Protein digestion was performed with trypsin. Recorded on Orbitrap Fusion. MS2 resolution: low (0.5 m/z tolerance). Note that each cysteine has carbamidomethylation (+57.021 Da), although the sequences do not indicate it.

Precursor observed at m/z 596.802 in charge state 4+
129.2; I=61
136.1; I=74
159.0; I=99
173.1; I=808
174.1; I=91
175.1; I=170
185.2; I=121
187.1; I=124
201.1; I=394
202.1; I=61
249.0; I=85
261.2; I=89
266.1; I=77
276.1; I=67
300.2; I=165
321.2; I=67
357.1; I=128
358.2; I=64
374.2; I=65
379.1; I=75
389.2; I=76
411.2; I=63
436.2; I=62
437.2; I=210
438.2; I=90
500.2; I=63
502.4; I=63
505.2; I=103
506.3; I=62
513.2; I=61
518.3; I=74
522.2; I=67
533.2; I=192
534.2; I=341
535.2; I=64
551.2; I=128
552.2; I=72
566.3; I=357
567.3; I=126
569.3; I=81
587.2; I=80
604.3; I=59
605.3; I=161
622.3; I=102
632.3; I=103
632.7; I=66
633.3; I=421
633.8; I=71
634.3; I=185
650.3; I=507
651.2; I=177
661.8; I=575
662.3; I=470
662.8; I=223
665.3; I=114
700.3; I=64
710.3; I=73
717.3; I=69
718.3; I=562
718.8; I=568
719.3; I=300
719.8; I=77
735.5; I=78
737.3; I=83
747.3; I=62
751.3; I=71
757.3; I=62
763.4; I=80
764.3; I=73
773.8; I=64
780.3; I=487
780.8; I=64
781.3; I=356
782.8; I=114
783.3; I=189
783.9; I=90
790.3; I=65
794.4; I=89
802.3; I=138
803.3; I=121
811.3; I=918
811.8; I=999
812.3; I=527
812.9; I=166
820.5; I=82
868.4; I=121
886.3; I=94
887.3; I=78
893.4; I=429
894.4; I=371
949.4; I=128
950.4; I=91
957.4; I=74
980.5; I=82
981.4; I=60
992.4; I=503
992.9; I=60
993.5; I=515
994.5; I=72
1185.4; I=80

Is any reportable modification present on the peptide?
No, there is none to report.

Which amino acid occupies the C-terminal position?
Arginine (R).

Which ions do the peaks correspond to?
175.1 y1, 437.2 y3, 566.3 y4, 665.3 y5, 980.5 y8, 633.3 y10(2+), 661.8 y11(2+), 718.8 y12(2+), 783.3 y13(2+), 811.8 y14(2+), 868.4 y15(2+), 266.1 b2, 379.1 b3, 436.2 b4, 551.2 b5, 276.1 b5(2+), 650.3 b6, 763.4 b7, 820.5 b8, 949.4 b9, 321.2 y2-17, 249.0 b2-17, 533.2 b5-18, 534.2 b5-17, 632.3 b6-18, 622.3 a6, 802.3 b8-18 or y14-18(2+), 136.1 imm Y, 535.2 b5-17 13C, 567.3 y4 13C, 651.2 b6 13C, 950.4 b9 13C, 981.4 y8 13C

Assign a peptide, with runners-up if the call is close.
QHLGDVLGELGERDEAVEVYR [0.99]

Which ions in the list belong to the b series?
b2, b3, b4, b5, b6, b7, b8 and b9.

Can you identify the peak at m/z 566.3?
The peak at m/z 566.3 belongs to y4, i.e. the last 4 residues (EVYR), charge 1+.